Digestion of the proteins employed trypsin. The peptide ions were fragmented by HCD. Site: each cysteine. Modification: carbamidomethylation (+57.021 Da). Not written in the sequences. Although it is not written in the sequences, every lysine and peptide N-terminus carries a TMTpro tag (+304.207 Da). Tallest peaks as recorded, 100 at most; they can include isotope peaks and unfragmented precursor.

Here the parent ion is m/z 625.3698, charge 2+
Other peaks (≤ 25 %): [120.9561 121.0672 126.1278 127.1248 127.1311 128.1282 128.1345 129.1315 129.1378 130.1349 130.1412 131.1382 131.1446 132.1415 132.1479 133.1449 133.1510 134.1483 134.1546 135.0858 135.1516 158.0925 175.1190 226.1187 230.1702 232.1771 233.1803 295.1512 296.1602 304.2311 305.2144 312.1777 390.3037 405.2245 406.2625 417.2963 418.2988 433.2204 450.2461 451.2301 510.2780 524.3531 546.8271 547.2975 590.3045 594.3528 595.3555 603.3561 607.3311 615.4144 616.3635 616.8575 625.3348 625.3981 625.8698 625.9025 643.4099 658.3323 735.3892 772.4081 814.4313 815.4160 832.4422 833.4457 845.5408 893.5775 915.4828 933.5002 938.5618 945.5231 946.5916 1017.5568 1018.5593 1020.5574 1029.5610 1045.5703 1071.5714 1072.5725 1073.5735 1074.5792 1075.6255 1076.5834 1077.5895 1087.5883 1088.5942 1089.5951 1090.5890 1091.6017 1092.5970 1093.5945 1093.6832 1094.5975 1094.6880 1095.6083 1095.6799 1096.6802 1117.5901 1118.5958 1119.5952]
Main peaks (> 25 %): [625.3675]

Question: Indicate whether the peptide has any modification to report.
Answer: No modification to report.

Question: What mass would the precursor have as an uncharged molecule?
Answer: With 1.00728 as the proton mass, (m/z − 1.00728) × 2 = 1248.725 Da.

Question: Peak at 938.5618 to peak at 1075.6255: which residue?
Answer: Here the gap is 137.0637, a match for histidine (H) with its residue mass of 137.0589.

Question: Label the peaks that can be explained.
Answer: 175.1190 y1 +R, 312.1777 y2 +H, 510.2780 y4 +PT, 607.3311 y5 +P, 735.3892 y6 +Q, 832.4422 y7 +P, 418.2988 b1 +L, 643.4099 b3 +PQ, 938.5618 b6 +PPT, 1075.6255 b7 +H, 158.0925 y1-NH3, 295.1512 y2-NH3, 590.3045 y5-NH3, 814.4313 y7-H2O, 815.4160 y7-NH3, 390.3037 a1, 615.4144 a3, 616.3635 prec-H2O++, 616.8575 prec-NH3++, 625.3675 prec++, 226.1187 internal PQ, 296.1602 internal PPT, 433.2204 internal PPTH, 658.3323 internal PQPPTH, 305.2144 whole tag, 126.1278 reporter, 127.1248 reporter, 127.1311 reporter, 128.1282 reporter, 128.1345 reporter, 129.1315 reporter, 129.1378 reporter, 130.1349 reporter, 130.1412 reporter, 131.1382 reporter, 131.1446 reporter, 132.1415 reporter, 132.1479 reporter, 133.1449 reporter, 133.1510 reporter, 134.1483 reporter, 134.1546 reporter, 135.1516 reporter, 625.8698 prec++ iso1, 833.4457 y7 iso1

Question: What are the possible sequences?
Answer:
1. LPQPPTHR [0.99]